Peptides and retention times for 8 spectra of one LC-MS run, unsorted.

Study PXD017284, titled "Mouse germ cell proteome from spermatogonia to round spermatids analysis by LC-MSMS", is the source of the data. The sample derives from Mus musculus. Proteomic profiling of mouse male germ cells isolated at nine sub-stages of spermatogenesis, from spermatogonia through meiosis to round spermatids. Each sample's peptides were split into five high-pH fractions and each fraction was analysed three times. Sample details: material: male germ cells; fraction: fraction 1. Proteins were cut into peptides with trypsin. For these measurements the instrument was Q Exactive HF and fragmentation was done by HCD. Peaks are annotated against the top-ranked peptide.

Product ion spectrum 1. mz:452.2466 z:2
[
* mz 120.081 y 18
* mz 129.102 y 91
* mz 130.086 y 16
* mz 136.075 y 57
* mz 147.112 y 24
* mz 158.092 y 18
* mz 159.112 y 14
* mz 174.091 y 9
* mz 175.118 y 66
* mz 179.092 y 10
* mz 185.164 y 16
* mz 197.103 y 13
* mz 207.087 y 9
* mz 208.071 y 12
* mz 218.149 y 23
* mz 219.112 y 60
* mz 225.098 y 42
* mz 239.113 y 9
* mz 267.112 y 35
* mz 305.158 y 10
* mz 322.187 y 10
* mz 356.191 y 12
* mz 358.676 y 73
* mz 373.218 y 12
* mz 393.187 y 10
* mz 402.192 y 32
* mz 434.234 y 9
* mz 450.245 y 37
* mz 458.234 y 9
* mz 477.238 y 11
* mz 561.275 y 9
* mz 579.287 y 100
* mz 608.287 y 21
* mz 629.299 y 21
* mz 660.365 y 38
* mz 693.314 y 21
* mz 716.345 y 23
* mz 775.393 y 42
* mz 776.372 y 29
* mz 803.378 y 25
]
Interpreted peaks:
175.118: y1
373.218: y3
660.365: y6
775.393: y7
158.092: y1-NH3
356.191: y3-NH3
Rank 1: KDSSLPTR
Est. probability: 99%
Lower-ranked matches: none in contention
Probably mixed in: VSHEQFR/2 at m/z 451.73, with y2 322.187, y3 450.245, y4 579.287, y5 716.345, y6 803.378
Retention time: 13.5 min

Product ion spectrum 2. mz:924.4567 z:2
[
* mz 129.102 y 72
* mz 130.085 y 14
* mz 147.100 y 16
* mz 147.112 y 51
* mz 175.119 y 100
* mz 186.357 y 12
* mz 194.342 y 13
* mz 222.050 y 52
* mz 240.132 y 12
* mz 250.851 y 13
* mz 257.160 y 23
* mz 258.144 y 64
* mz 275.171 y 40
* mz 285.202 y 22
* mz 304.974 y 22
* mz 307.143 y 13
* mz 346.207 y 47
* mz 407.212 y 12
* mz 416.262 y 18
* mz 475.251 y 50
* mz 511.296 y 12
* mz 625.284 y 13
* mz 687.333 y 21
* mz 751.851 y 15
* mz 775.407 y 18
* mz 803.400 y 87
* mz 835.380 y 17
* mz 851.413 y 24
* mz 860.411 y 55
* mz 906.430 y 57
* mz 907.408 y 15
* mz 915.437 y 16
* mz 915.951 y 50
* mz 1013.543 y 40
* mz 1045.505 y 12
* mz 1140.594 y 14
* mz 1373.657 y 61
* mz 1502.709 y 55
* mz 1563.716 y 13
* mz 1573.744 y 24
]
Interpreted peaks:
147.112: y1
275.171: y2
346.207: y3
475.251: y4
835.380: y8
1045.505: y10
1563.716: y14
285.202: b2
511.296: b4
803.400: b6
1013.543: b8
1373.657: b12
687.333: b12++
1502.709: b13
751.851: b13++
1573.744: b14
851.413: b15++
129.102: y1-H2O
130.085: y1-NH3
257.160: y2-H2O
258.144: y2-NH3
775.407: a6
915.951: prec-NH3++
Rank 1: RKPEYEPIGSTDEAQK
Est. probability: 99%
Lower-ranked matches: none in contention
Retention time: 20.3 min

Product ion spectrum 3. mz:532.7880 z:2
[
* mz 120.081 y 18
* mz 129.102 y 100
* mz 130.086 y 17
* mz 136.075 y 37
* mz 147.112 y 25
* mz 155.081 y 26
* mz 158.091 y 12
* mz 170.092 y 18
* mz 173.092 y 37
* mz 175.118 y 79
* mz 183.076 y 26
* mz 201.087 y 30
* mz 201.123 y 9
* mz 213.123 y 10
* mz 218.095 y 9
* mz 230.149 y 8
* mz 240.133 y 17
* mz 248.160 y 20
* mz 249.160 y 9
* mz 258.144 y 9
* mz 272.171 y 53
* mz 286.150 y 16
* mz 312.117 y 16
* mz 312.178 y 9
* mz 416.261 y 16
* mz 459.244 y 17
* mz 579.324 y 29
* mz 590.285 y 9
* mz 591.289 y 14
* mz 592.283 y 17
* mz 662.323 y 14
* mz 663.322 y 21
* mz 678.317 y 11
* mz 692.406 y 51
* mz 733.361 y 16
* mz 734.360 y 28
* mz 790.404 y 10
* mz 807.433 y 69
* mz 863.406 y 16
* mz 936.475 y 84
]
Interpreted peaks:
175.118: y1
416.261: y3
579.324: y4
692.406: y5
807.433: y6
936.475: y7
258.144: b2
158.091: y1-NH3
286.150: y2-NH3
790.404: y6-NH3
240.133: b2-H2O
230.149: a2
136.075: imm. Y
Rank 1: KEDLYLQR
Est. probability: 99%
Lower-ranked matches: none in contention
Retention time: 24.4 min

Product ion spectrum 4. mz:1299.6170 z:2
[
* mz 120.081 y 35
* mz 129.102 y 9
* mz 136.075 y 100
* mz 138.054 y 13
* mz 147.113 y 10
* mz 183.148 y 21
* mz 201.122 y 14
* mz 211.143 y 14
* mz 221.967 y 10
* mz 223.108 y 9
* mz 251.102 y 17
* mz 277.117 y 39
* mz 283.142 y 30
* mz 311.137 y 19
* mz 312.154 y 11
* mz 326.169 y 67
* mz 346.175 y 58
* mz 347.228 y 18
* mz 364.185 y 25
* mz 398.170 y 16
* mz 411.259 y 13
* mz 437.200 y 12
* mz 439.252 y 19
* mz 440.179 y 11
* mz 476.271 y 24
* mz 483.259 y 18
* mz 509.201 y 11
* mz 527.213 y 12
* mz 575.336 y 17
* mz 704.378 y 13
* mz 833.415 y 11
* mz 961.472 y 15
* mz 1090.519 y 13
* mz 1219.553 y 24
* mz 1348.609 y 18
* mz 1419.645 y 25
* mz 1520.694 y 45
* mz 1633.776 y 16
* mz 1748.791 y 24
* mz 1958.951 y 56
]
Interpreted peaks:
147.113: y1
347.228: y3
476.271: y4
575.336: y5
704.378: y6
833.415: y7
961.472: y8
1090.519: y9
1219.553: y10
1348.609: y11
1419.645: y12
1520.694: y13
1633.776: y14
1748.791: y15
1958.951: y17
201.122: b2
364.185: b3
129.102: y1-H2O
346.175: b3-H2O
183.148: int PI-CO
211.143: int PI
223.108: int SY-CO
251.102: int SY
277.117: int FE
283.142: int YF-CO
311.137: int YF
326.169: int PID
398.170: int SYF
439.252: int PIDI
440.179: int YFE
527.213: int SYFE
120.081: imm. F
136.075: imm. Y
Rank 1: LSYFEPIDITAEEEQEEVESLK
Est. probability: 99%
Lower-ranked matches: none in contention
Retention time: 81.2 min

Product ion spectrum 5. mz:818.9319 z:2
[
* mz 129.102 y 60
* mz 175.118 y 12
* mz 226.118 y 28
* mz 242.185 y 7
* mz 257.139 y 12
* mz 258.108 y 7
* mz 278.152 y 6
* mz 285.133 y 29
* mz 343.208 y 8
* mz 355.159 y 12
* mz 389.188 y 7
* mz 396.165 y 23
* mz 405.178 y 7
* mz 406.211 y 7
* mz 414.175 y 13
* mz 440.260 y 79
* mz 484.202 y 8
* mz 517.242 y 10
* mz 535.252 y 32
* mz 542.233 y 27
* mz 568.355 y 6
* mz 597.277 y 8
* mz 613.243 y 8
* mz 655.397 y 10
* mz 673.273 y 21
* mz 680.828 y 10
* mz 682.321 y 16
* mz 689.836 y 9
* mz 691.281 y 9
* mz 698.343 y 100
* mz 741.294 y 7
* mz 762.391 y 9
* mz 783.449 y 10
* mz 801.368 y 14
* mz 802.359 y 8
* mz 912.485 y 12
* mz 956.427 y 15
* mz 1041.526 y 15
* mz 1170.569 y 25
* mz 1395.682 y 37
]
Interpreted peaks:
175.118: y1
343.208: y3
440.260: y4
568.355: y5
783.449: y7
912.485: y8
1041.526: y9
1170.569: y10
1395.682: y12
698.343: y12++
762.391: y13++
242.185: b2
689.836: y12-NH3++
226.118: int PQ
258.108: int QE
355.159: int PQE
484.202: int PQEE
613.243: int PQEEE
Rank 1: LKPQEEEQSKPPAR
Est. probability: 99%
Lower-ranked matches: none in contention
Retention time: 13.9 min

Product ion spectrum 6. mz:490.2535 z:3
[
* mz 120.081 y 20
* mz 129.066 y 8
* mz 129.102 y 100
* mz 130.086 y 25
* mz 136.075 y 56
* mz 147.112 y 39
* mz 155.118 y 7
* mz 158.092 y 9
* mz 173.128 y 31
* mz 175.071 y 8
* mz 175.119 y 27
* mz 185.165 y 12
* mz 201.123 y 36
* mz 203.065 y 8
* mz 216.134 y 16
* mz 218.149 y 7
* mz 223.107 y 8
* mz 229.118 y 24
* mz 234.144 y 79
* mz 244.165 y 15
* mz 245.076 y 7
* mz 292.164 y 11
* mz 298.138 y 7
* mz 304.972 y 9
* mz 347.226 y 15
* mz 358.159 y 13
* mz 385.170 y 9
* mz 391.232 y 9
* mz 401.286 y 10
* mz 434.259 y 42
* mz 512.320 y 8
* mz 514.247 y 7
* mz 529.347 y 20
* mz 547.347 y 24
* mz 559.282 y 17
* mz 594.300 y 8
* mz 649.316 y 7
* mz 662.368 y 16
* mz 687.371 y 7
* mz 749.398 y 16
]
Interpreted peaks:
147.112: y1
234.144: y2
347.226: y3
434.259: y4
547.347: y5
662.368: y6
749.398: y7
292.164: b2
391.232: b3
649.316: b5
129.102: y1-H2O
130.086: y1-NH3
216.134: y2-H2O
173.128: int LS-CO
175.071: int SD-CO
201.123: int LS
203.065: int SD
229.118: int VE
358.159: int VEE
136.075: imm. Y
Rank 1: YKVEEASDLSISK
Est. probability: 99%
Lower-ranked matches: none in contention
Retention time: 37.3 min

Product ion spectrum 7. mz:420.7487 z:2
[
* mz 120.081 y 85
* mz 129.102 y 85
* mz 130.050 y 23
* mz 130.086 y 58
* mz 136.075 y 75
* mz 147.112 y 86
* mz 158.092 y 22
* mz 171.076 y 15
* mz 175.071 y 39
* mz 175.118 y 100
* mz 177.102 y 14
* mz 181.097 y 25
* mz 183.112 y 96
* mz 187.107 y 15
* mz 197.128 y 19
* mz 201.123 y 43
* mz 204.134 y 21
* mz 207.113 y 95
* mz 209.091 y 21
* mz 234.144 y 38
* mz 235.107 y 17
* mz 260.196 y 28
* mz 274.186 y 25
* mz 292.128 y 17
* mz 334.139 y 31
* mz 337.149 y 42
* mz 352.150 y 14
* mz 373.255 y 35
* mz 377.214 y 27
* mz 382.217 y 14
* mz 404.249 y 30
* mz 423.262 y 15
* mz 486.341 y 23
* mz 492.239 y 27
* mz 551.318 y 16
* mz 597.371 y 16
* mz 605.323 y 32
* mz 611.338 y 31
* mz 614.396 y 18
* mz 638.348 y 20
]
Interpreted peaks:
175.118: y1
274.186: y2
373.255: y3
486.341: y4
614.396: y5
158.092: y1-NH3
597.371: y5-NH3
209.091: b2-H2O
337.149: b3-H2O
Rank 1: EPQLVVR
Est. probability: 99%
Lower-ranked matches: none in contention
Retention time: 29.8 min

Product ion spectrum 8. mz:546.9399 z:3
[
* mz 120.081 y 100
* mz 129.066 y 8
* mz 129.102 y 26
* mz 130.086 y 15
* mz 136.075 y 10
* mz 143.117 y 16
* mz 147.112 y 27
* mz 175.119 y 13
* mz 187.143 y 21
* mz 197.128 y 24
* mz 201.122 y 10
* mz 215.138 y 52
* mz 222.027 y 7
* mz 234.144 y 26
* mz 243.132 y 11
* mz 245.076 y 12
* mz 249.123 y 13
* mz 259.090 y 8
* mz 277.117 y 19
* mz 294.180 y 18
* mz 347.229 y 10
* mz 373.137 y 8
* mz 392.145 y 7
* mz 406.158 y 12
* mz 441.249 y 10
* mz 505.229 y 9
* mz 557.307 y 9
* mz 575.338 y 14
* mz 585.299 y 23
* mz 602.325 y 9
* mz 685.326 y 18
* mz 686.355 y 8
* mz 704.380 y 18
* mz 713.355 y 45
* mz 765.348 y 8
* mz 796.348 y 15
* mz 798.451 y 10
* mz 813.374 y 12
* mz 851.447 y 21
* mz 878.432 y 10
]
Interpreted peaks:
147.112: y1
294.180: y2
441.249: y3
813.374: y6
585.299: b5
713.355: b6
129.102: y1-H2O
130.086: y1-NH3
796.348: y6-NH3
143.117: a2
245.076: int DE
249.123: int EF-CO
259.090: int EE
277.117: int EF
373.137: int QDE
392.145: int DEF
120.081: imm. F
Rank 1: GLREEQIQDEFFK
Est. probability: 99%
Lower-ranked matches: none in contention
Probably mixed in: ELFEEVISK/2 at m/z 547.29, with y2 234.144, b2 243.132, y3 347.229, y5 575.338, y6 704.380, y7 851.447
Retention time: 59.6 min